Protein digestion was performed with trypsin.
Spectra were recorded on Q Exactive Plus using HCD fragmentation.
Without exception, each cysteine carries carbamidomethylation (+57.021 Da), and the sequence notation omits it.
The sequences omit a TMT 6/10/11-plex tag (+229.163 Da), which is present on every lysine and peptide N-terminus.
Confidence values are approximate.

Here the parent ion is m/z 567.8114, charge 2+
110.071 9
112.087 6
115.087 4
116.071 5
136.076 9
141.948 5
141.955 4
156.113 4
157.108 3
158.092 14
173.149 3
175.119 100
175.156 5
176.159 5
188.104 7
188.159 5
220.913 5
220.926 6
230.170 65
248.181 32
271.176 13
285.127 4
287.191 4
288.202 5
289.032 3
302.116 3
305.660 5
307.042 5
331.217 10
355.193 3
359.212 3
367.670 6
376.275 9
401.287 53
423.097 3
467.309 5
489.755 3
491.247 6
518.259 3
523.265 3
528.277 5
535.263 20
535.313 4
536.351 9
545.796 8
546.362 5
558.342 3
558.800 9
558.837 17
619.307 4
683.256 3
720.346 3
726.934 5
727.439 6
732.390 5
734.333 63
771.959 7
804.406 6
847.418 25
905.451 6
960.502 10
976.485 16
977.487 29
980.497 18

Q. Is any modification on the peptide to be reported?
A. The answer is no.

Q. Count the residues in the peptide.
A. It has 7 residues.

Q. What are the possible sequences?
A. {"TCQDIIR": "99%"}

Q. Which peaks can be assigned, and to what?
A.
mz,ion
175.12,y(1)
230.17,cleaved tag
734.33,b(4)
401.29,y(3)
847.42,b(5)
158.09,y(1)-NH3
271.18,y(2)-NH3
331.22,b(1)
960.50,b(6)
558.80,p-H2O++
112.09,imm(R-NH3)
804.41,y(6)
491.25,b(2)
288.20,y(2)
619.31,b(3)
157.11,y(1)-H2O

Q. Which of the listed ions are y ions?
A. y1, y2, y3 and y6.

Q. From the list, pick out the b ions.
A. b1, b2, b3, b4, b5 and b6.